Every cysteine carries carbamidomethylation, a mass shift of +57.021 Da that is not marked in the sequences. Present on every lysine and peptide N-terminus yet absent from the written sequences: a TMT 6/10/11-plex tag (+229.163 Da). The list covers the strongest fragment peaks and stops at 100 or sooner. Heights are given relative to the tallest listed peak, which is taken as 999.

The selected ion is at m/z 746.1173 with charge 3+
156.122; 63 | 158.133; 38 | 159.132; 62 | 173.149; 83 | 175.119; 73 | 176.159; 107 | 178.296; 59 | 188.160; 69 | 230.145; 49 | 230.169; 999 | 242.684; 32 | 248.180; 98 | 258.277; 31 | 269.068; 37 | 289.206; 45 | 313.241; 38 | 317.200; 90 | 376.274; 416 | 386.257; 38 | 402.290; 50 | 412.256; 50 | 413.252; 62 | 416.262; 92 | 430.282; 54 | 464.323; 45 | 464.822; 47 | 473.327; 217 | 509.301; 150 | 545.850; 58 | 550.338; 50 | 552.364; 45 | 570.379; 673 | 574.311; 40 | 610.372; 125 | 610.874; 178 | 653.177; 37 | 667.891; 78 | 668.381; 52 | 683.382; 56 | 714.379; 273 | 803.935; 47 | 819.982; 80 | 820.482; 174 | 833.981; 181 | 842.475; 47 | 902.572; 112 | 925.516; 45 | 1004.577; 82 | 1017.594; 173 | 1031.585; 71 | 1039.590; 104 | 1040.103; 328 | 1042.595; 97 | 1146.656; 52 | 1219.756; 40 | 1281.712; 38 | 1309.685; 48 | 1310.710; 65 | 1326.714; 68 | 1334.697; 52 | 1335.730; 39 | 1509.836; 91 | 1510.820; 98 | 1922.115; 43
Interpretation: SIKDDEYKPPK
Confidence: 0.99
Chemical formula: C91[13C]16H174N18[15N]4O28
Calculated monoisotopic mass: 2235.3286 Da
Matched intensity: 56%
Bond coverage: 9 of 10
Measured neutral mass: 2235.330 Da
Cleavage: one end was not made by the enzyme
Fragment ions: y1 376.274 | y2 473.327 | y3 570.379 | y4²⁺ 464.323 | y5²⁺ 545.850 | y6 1219.756 | y6²⁺ 610.372 | y7²⁺ 667.891 | b1 317.200 | b2 430.282 | b4 902.572 | b5 1017.594 | b5²⁺ 509.301 | b6 1146.656 | b7 1309.685 | b8²⁺ 833.981 | y3-H2O 552.364 | a1 289.206 | a2 402.290 | a7 1281.712 | tag ion 230.169 | y4²⁺ iso1 464.822 | y6²⁺ iso1 610.874

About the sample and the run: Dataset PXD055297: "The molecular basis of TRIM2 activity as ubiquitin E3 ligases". Species listed for the study: Homo sapiens and Mus musculus. Sample details: method: TMT isobaric labelling, high pH reversed-phase fractionation, nanoLC-MS/MS DDA; fraction: fraction 3. Protein digestion was performed with trypsin. The method of fragmentation was HCD.